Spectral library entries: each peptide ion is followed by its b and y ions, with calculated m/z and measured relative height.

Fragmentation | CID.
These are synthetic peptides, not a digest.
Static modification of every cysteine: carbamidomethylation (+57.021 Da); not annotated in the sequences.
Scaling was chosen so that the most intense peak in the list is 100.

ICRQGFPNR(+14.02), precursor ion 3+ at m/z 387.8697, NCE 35
189.1346 : 3 y1
200.6188 : 19 y3++
274.1220 : 6 b2
279.6445 : 4 b4++
303.1775 : 5 y2
308.1552 : 2 b5++
366.6930 : 3 y6++
381.6894 : 14 b6++
400.2303 : 100 y3
430.2231 : 2 b3
444.7436 : 27 y7++
524.7589 : 73 y8++
547.2987 : 3 y4
558.2817 : 2 b4
604.3202 : 2 y5
615.3032 : 2 b5
762.3716 : 6 b6

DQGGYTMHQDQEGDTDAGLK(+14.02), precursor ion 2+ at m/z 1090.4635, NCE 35
331.2340 : 5 y3
402.2711 : 61 y4
517.2980 : 10 y5
521.1990 : 1 b5
581.7648 : 1 y11++
618.3457 : 51 y6
622.2467 : 4 b6
631.2488 : 1 b11++
714.3235 : 14 y13++
733.3727 : 5 y7
753.2872 : 7 b7
779.8438 : 8 y14++
790.3941 : 34 y8
830.3676 : 17 y15++
832.3181 : 2 b15++
890.3461 : 35 b8
911.8992 : 7 y16++
919.4367 : 13 y9
940.4100 : 17 y17++
953.8608 : 2 b18++
968.9207 : 70 y18++
1010.4029 : 1 b19++
1018.4047 : 41 b9
1032.9500 : 60 y19++
1047.4952 : 41 y10
1133.4316 : 44 b10
1162.5222 : 46 y11
1261.4902 : 11 b11
1290.5808 : 29 y12
1390.5328 : 20 b12
1427.6398 : 100 y13
1447.5543 : 5 b13
1558.6802 : 16 y14
1562.5812 : 40 b14
1659.7279 : 10 y15
1663.6289 : 6 b15
1778.6559 : 41 b16
1849.6930 : 3 b17
1879.8126 : 1 y17
1906.7145 : 6 b18
1936.8341 : 1 y18

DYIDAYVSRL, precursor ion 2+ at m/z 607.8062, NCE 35
279.0975 : 13 b2
288.2030 : 6 y2
375.2350 : 16 y3
392.1816 : 7 b3
468.7611 : 6 y8++
474.3035 : 13 y4
507.2086 : 9 b4
542.2589 : 100 b9++
550.2928 : 9 y9++
578.2457 : 13 b5
637.3668 : 16 y5
708.4039 : 9 y6
741.3090 : 9 b6
823.4308 : 17 y7
840.3774 : 9 b7
927.4094 : 7 b8
936.5149 : 7 y8
1083.5105 : 16 b9

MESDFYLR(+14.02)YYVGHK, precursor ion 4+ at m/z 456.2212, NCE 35
171.1002 : 1 y3++
220.6344 : 2 y4++
261.0904 : 14 b2
284.1717 : 2 y2
302.1661 : 3 y5++
312.8398 : 1 y7+++
341.1932 : 17 y3
348.1224 : 2 b3
350.5345 : 6 y8+++
383.6978 : 3 y6++
404.8890 : 15 y9+++
440.2616 : 18 y4
463.1493 : 9 b4
468.7561 : 17 y7++
492.2541 : 2 y11+++
521.2648 : 88 y12+++
525.2982 : 100 y8++
528.7446 : 4 b8++
564.2790 : 24 y13+++
603.3250 : 4 y5
606.8298 : 31 y9++
610.2177 : 34 b5
680.3641 : 24 y10++
691.8079 : 8 b10++
737.8775 : 7 y11++
766.3882 : 2 y6
773.2811 : 4 b6
781.3936 : 1 y12++

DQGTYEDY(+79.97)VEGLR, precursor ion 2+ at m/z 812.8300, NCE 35
244.0928 : 11 b2
288.2030 : 10 y2
301.1143 : 8 b3
345.2245 : 42 y3
402.1619 : 60 b4
408.6862 : 4 y6++
466.1997 : 10 y7++
474.2671 : 96 y4
530.7210 : 11 y8++
565.2253 : 8 b5
573.3355 : 56 y5
612.2526 : 8 y9++
662.7765 : 20 y10++
691.2872 : 99 y11++
694.2679 : 8 b6
755.3165 : 54 y12++
931.3921 : 2 y7
1052.3245 : 24 b8
1060.4347 : 9 y8
1151.3928 : 28 b9
1223.4980 : 71 y9
1280.4354 : 28 b10
1324.5457 : 21 y10
1337.4569 : 7 b11
1381.5671 : 100 y11
1450.5410 : 27 b12